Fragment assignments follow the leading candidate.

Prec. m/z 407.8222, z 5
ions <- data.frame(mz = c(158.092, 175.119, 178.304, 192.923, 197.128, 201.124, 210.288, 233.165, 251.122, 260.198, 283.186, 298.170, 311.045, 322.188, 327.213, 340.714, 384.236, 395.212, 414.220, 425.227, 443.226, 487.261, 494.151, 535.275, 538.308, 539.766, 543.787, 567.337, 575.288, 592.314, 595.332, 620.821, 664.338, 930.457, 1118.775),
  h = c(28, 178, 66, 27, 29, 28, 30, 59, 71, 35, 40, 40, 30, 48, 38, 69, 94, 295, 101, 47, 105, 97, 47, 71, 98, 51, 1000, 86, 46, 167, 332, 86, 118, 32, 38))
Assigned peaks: y10^2 = 543.787; b7 = 595.332; y11^3 = 395.212; y1 = 175.119; y11^2 = 592.314; y13^2 = 664.338; y13^3 = 443.226; y12^3 = 414.220; b6 = 538.308; y9^2 = 487.261; b4 = 384.236; a7 = 567.337; y12^2 = 620.821; y10-NH3^2 = 535.275; b7^2 = 298.170; b3 = 327.213; internal LS = 201.124; y1-NH3 = 158.092
Candidates, best first: {"GLRGPGGLSGPP[Oxidation]GKTGRP[Oxidation]GER": "70%"}

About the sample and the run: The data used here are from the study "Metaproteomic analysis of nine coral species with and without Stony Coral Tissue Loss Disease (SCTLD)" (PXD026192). Recorded for this sample: organism: Pseudodiploria strigosa; material: coral nubbin (tissue with skeleton). Digestion of the proteins employed trypsin. For these measurements the instrument was Orbitrap Fusion Lumos.